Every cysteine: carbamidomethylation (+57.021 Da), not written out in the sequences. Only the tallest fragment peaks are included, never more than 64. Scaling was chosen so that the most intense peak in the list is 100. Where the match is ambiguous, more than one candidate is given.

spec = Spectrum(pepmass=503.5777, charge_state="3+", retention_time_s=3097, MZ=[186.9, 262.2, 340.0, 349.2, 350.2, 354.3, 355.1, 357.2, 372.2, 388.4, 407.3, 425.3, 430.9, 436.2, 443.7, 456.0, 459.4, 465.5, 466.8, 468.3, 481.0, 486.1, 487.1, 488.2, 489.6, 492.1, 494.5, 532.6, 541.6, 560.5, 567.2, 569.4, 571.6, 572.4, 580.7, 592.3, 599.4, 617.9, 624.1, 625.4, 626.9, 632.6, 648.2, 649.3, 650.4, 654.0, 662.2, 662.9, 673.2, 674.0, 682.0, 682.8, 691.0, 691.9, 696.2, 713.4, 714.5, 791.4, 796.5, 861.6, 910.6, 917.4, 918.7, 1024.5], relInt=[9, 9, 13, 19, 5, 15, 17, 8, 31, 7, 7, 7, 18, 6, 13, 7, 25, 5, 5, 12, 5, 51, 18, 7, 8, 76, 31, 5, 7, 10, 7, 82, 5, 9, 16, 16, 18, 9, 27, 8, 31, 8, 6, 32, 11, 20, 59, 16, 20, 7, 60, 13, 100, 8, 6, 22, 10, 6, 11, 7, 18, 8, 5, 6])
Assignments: 262.2 is y2 | 349.2 is y3 | 486.1 is y4 | 599.4 is y5 | 713.4 is y6 | 357.2 is y6++ | 430.9 is y7++ | 917.4 is y8 | 459.4 is y8++ | 569.4 is y10++ | 626.9 is y11++ | 662.2 is y12++ | 691.0 is y13++ | 372.2 is b4 | 186.9 is b4++ | 592.3 is b6 | 649.3 is b7 | 796.5 is b8 | 910.6 is b9 | 456.0 is b9++ | 580.7 is b11++ | 624.1 is b12++ | 682.0 is b13++ | 468.3 is y4-H2O | 696.2 is y6-NH3 | 617.9 is y11-H2O++ | 355.1 is b4-NH3 or y9-H2O+++ | 350.2 is y3 M+1 | 487.1 is y4 M+1 | 650.4 is b7 M+1 | 714.5 is y6 M+1
ID: KGAN[+0.9840]GYGFNLHSDK
Reliability: 99%
Modifications: deamidation on N4
Cleavages seen: 12 of 13

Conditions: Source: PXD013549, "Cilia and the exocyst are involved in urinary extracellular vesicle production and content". Sampled organism(s): Canis lupus familiaris. The enzyme used for digestion was trypsin. Note that the instrument was LTQ Orbitrap Elite. Fragments were measured at unit resolution, so match them within 0.5 m/z.